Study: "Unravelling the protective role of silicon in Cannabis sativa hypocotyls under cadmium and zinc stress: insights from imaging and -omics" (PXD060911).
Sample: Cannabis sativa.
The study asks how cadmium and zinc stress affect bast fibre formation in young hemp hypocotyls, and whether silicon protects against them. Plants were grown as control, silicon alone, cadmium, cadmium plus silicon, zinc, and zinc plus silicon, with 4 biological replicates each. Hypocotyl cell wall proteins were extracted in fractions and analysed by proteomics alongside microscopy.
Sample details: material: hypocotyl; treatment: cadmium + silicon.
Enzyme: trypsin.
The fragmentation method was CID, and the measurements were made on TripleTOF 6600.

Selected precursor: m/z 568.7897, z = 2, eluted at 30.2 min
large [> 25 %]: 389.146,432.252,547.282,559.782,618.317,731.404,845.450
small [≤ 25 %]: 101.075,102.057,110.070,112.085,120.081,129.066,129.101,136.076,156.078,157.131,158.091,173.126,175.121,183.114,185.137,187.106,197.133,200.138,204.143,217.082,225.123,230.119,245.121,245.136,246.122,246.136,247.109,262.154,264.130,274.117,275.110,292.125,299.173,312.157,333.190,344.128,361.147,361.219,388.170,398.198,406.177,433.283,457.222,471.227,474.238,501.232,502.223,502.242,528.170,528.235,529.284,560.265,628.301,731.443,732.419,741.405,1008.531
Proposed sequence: QYNLADAVSR
Chance of being right: 0.99
Next best: none
PTMs: none
Chemical formula: C48H77N15O17
Calculated mass: 1135.5622 Da
Mass error: +2.3 ppm
Intensity explained: 72%
Cleavages seen: 9 of 9
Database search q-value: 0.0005
Neutral mass: 1135.565 Da
Peak identities: imm R-NH3 at 112.085, imm Y at 136.076, y1-NH3 at 158.091, y1 at 175.121, internal VS at 187.106, y2-NH3 at 245.121, y2 at 262.154, a2 at 264.130, b2-H2O at 274.117, b2 at 292.125, internal NLA at 299.173, y3 at 361.219, b3-NH3 at 389.146, b3 at 406.177, y4 at 432.252, b4-NH3 at 502.223, y5 at 547.282, p-H2O^2+ at 559.782, p-NH3^2+ at 560.265, y6 at 618.317, y7 at 731.404, y8 at 845.450, y9 at 1008.531